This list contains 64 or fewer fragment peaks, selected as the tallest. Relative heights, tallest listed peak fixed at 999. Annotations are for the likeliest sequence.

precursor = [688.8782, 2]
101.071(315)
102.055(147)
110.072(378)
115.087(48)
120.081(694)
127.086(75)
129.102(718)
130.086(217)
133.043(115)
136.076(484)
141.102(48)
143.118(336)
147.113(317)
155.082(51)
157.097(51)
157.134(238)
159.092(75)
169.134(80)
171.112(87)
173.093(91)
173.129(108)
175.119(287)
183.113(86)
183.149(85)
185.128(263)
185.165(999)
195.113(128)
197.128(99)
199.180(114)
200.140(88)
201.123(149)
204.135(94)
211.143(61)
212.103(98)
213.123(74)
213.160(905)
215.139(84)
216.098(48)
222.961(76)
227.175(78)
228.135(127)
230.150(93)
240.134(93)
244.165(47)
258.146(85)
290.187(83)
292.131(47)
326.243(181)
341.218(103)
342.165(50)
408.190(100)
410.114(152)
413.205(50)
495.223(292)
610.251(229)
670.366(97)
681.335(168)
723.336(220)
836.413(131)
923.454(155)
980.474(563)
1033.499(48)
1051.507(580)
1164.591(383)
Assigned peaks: 147.113 y1, 408.190 y3, 495.223 y4, 610.251 y5, 723.336 y6, 836.413 y7, 923.454 y8, 980.474 y9, 1051.507 y10, 1164.591 y11, 213.160 b2, 326.243 b3, 129.102 y1-H2O, 130.086 y1-NH3, 230.150 y2-H2O, 1033.499 y10-H2O, 185.165 a2, 157.134 int IA-CO, 173.129 int SL-CO, 183.113 int SL-H2O, 185.128 int IA, 199.180 int II-CO, 201.123 int SL, 216.098 int AGS, 227.175 int II, 240.134 int GSL-H2O, 258.146 int GSL, 133.043 Imm-C(cam)
Proposed sequence: VIIAGSLLDSC[Carbamidomethyl]TK 0.99
Elemental formula: C59H105N15O20S
Precursor mass error: +2.7 ppm
Bonds covered: 10 of 12
Source protein: T-complex protein 1 subunit delta (CCT4, P50991)
Protein positions: 110-122
Neutral mass: 1375.742 Da
Order taken from the database: V1-I2, C11-T12

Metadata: Sample origin: Homo sapiens. The method of fragmentation was HCD.